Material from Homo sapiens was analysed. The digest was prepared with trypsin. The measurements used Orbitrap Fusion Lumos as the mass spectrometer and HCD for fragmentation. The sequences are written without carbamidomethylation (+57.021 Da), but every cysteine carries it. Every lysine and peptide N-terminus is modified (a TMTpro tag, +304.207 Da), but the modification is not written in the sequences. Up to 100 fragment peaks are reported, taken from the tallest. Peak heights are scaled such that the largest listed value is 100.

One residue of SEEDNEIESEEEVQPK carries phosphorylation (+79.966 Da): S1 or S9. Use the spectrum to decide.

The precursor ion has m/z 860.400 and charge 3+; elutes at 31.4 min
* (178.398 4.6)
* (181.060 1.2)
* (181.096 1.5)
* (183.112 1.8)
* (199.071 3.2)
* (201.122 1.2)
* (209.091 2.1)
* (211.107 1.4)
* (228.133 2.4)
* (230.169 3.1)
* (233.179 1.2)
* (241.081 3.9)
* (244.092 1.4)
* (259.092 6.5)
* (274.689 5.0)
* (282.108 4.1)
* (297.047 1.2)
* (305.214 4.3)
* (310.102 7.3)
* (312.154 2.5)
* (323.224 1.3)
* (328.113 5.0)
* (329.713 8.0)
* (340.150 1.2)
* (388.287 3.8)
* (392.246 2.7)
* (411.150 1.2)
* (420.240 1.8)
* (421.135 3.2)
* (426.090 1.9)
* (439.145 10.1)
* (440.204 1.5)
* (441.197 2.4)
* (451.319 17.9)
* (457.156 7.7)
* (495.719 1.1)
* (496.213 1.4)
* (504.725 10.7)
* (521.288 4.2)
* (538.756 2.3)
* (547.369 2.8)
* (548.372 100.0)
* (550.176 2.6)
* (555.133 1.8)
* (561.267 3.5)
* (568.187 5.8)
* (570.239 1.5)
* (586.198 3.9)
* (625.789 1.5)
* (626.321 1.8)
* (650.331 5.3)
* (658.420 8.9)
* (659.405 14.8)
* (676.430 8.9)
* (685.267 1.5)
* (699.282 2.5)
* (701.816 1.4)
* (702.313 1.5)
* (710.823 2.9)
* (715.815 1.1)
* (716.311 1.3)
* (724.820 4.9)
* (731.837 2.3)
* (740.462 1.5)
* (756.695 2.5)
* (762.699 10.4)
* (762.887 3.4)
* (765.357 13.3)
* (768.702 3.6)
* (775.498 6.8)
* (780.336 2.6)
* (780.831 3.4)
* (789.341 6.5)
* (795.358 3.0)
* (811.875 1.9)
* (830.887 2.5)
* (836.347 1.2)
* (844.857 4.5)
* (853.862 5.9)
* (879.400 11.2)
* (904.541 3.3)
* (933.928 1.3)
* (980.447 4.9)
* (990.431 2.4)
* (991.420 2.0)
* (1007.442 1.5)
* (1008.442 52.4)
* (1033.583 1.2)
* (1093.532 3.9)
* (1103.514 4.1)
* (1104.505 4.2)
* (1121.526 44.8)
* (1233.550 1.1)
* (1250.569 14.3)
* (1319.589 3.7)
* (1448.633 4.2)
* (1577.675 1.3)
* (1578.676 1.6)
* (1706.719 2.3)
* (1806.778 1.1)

The site that agrees with b6 at 1008.442, b7 at 1121.526 and b8 at 1250.569 is S9 and not S1. Site assignment: S9 (SEEDNEIES[+79.9663]EEEVQPK).

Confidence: near certain
Ion assignments: {"y2": 548.372, "b6": 1008.442, "b7": 1121.526, "y1": 451.319, "y3-NH3": 659.405, "b8": 1250.569, "b4": 765.357, "b5": 879.400, "y3": 676.430, "y3-H2O": 658.420, "y4": 775.498, "int. EE": 259.092, "b3": 650.331, "y2 2+": 274.689, "a6": 980.447, "intact tag": 305.214, "b7-NH3": 1104.505, "b2": 521.288, "b10-H3PO4": 1448.633, "b7-H2O": 1103.514, "a7": 1093.532, "int. EE-H2O": 241.081, "b9-H3PO4": 1319.589, "y5": 904.541, "b1": 392.246, "int. VQ": 228.133, "b6-H2O": 990.431, "b12-H3PO4": 1706.719, "b6-NH3": 991.420, "int. ES[+79.9663]E": 426.090, "int. ES[+79.9663]EE": 555.133, "b11-H3PO4 13C": 1578.676, "int. NE": 244.092, "b11-H3PO4": 1577.675, "int. ES[+79.9663]": 297.047, "y6": 1033.583, "b8-NH3": 1233.550}